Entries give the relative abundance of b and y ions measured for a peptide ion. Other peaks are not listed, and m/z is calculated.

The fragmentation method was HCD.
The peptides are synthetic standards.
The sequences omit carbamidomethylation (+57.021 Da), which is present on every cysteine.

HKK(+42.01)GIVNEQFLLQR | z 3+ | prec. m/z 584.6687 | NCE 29
1146.627:1% y9
1076.585:5% b9
1047.558:24% y8
948.526:10% b8
933.515:24% y7
819.484:9% b7
804.473:48% y6
705.441:19% b6
676.414:100% y5
668.872:7% b11(2+)
612.330:11% b10(2+)
606.372:17% b5
538.796:29% b9(2+)
529.346:62% y4
524.283:2% y8(2+)
493.288:1% b4
474.767:21% b8(2+)
436.267:2% b3
416.262:44% y3
410.245:10% b7(2+)
353.224:15% b6(2+)
338.711:2% y5(2+)
303.690:5% b5(2+)
303.178:19% y2
266.161:5% b2
175.119:12% y1

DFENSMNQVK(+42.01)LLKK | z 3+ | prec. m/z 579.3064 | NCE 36
1230.724:14% y10
1143.692:21% y9
1012.651:77% y8
898.608:35% y7
770.550:67% y6
737.408:16% y12(2+)
672.887:27% y11(2+)
671.481:100% y5
615.866:30% y10(2+)
593.220:6% b5
572.350:20% y9(2+)
506.829:23% y8(2+)
501.376:47% y4
449.808:2% y7(2+)
392.145:9% b3
388.292:39% y3
336.244:2% y5(2+)
275.208:65% y2
263.103:69% b2
147.113:42% y1

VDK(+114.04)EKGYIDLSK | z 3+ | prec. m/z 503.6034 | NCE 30
1162.574:1% b9
1052.562:4% y9
934.463:3% b7
923.520:5% y8
795.425:15% y7
738.403:4% y6
714.378:1% b5
705.367:100% y11(2+)
681.849:2% b11(2+)
647.854:37% y10(2+)
586.283:2% b4
581.791:4% b9(2+)
575.340:12% y5
526.785:3% y9(2+)
467.735:2% b7(2+)
462.256:18% y4
457.241:2% b3
369.705:1% y6(2+)
357.693:1% b5(2+)
347.229:15% y3
288.174:1% y5(2+)
234.145:16% y2
215.103:9% b2
147.113:10% y1

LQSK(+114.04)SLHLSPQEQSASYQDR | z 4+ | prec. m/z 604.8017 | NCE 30
1108.611:20% b9
1083.470:3% y9
1021.579:6% b8
954.428:11% y8
908.495:3% b7
839.431:4% b14(2+)
826.369:80% y7
795.915:10% b13(2+)
739.337:48% y6
731.886:28% b12(2+)
668.300:100% y5
667.365:42% b11(2+)
658.352:8% b5
603.336:7% b10(2+)
581.268:37% y4
559.957:5% b14(3+)
554.809:29% b9(2+)
511.293:3% b8(2+)
488.260:3% b12(3+)
454.751:3% b7(2+)
445.246:3% b11(3+)
418.204:22% y3
370.172:3% y6(2+)
334.654:4% y5(2+)
329.182:3% b3
291.138:7% y4(2+)
290.146:8% y2
242.150:28% b2
175.119:13% y1

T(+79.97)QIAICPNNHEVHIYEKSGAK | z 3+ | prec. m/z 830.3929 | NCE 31
1397.717:5% y12
1260.658:9% y11
1131.616:8% y10
1090.549:33% y19(2+)
1034.007:100% y18(2+)
1032.547:23% y9
998.489:44% y17(2+)
941.947:66% y16(2+)
895.488:13% y8
861.932:96% y15(2+)
813.405:11% y14(2+)
782.404:20% y7
699.362:4% y12(2+)
619.341:5% y6
516.777:5% y9(2+)
490.298:10% y5
423.164:7% b3
362.203:15% y4
310.080:5% b2
275.171:7% y3
218.150:5% y2
147.113:8% y1

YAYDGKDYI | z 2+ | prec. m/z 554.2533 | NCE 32
944.436:28% y8
873.399:60% y7
813.341:29% b7
710.336:49% y6
595.309:42% y5
538.287:10% y4
398.171:10% b3
295.165:7% y2
235.108:100% b2
132.102:21% y1

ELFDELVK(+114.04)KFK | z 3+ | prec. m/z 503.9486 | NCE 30
1120.636:2% y8
876.567:6% y6
846.424:2% b7
763.482:11% y5
690.898:5% y10(2+)
664.414:13% y4
634.356:100% y9(2+)
560.822:76% y8(2+)
505.229:4% b4
503.308:28% y7(2+)
438.787:12% y6(2+)
422.276:5% y3
382.245:5% y5(2+)
332.711:3% y4(2+)
294.181:6% y2
243.134:5% b2
147.113:5% y1